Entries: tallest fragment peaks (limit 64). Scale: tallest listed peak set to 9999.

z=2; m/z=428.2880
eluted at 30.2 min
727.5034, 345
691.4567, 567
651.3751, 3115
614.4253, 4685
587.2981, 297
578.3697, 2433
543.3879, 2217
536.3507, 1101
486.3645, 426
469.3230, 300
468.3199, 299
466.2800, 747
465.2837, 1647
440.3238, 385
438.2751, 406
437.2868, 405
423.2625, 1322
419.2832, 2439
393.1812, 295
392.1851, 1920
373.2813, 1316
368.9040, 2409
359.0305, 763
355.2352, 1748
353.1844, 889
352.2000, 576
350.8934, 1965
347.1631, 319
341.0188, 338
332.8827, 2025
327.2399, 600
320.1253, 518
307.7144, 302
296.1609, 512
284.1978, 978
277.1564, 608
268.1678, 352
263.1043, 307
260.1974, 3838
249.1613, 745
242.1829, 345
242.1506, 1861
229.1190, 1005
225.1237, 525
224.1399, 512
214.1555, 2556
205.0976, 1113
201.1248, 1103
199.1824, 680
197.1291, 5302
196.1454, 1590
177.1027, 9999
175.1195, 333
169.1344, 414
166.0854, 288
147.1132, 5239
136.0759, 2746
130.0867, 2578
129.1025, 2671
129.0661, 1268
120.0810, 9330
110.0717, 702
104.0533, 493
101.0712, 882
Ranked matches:
#1 QIAGLLIK (prob. 99%)
Theoretical neutral mass: 854.5589 Da
Error: +2.9 ppm
Precursor neutral mass: 854.561 Da
Labelled peaks: 101.0712 (a1), 129.1025 (y1-18), 130.0867 (y1-17), 147.1132 (y1), 214.1555 (a2), 224.1399 (b2-18), 225.1237 (b2-17), 242.1506 (b2), 260.1974 (y2), 284.1978 (int. GLL), 296.1609 (b3-17), 307.7144 (y6^2), 352.2000 (b4-18), 353.1844 (b4-17), 355.2352 (int. IAGL), 373.2813 (y3), 419.2832 (p-18^2), 465.2837 (b5-18), 486.3645 (y4), 543.3879 (y5), 578.3697 (b6-18), 614.4253 (y6), 691.4567 (b7-18), 727.5034 (y7)

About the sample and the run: Recorded for this sample: organism: Plasmodium falciparum; strain: NF54; extract: streptavidin pull-down of biotinylated proteins; method: nanoLC-MS/MS Orbitrap Exploris 480 DDA positive mode. Proteolysis: trypsin. Method used for fragmentation: HCD.